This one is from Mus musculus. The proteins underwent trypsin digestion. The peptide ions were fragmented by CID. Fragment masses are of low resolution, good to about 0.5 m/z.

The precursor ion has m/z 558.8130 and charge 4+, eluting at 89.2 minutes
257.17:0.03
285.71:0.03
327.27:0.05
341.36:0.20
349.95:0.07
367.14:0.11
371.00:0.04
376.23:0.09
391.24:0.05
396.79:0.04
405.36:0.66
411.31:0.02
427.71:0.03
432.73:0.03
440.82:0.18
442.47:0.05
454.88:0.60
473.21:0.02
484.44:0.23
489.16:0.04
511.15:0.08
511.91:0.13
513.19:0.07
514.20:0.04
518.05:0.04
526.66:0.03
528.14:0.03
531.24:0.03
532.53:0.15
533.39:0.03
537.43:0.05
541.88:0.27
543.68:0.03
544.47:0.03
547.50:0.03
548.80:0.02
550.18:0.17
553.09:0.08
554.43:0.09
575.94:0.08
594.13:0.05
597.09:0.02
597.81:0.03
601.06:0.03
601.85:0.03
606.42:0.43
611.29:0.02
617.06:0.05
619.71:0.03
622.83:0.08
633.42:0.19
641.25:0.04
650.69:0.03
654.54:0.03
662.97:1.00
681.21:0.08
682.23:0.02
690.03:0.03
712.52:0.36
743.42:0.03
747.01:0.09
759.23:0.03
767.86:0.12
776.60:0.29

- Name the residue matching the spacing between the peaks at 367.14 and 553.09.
  Between the peaks lies a gap of 185.95, matching tryptophan (W), for which the residue mass is 186.08.

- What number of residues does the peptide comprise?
  Its length is 14 residues.

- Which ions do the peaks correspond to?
  376.23 = y1 +K[TMT6plex]; 513.19 = y2 +H; 641.25 = y3 +Q; 484.44 = y6++ +INV; 541.88 = y7++ +D; 606.42 = y8++ +E; 662.97 = y9++ +L; 712.52 = y10++ +V; 776.60 = y11++ +Q; 367.14 = b1 +[TMT6plex]-H; 553.09 = b2 +W; 681.21 = b3 +Q; 341.36 = b3++; 405.36 = b4++ +Q; 454.88 = b5++ +V; 511.15 = b6++ +L; 633.42 = b8++ +ED; 747.01 = b10++ +IN; 554.43 = precursor-H2O++++; 682.23 = b3 isotope

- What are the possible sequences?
  [TMT6plex]-HWQQVLEDINVQHK[TMT6plex], 99%